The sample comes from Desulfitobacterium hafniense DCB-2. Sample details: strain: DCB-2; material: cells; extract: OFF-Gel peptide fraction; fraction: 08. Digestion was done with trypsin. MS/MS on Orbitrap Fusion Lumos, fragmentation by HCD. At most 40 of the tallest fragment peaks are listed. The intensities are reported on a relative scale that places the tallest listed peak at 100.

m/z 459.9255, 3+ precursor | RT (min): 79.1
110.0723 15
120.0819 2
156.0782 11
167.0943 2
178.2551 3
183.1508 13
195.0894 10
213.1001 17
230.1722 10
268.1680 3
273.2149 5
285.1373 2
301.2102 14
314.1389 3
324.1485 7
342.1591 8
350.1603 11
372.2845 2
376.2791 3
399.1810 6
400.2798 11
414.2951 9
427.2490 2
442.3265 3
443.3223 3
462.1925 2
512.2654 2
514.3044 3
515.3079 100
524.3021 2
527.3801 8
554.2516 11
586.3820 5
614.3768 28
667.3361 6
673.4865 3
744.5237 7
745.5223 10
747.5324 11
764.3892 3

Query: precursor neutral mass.
1376.755 Da, where the mass equals 3 times (m/z − 1.00728).

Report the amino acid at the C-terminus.
Residue: histidine (H).

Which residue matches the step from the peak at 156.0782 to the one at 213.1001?
Observed difference: 57.0219. Matching residue: glycine (G). Residue mass: 57.0215.

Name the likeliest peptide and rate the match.
[TMT6plex]-AVDVPIGFHGH
P(correct): 99%

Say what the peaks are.
110.07 = Imm-H; 120.08 = Imm-F; 156.08 = y1; 195.09 = y2-H2O; 213.10 = y2; 230.17 = intact tag; 268.17 = internal PIG; 273.21 = a1; 285.14 = internal FH; 301.21 = b1; 342.16 = internal GFH; 350.16 = y3; 372.28 = a2; 399.18 = internal GFHG; 400.28 = b2; 515.31 = b3; 554.25 = y5; 586.38 = a4; 614.38 = b4; 667.34 = y6; 764.39 = y7

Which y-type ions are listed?
y1, y2, y3, y5, y6 and y7.

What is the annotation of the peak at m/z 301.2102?
The signal at m/z 301.2102 is annotated b1: the first residue (A), charge 1+.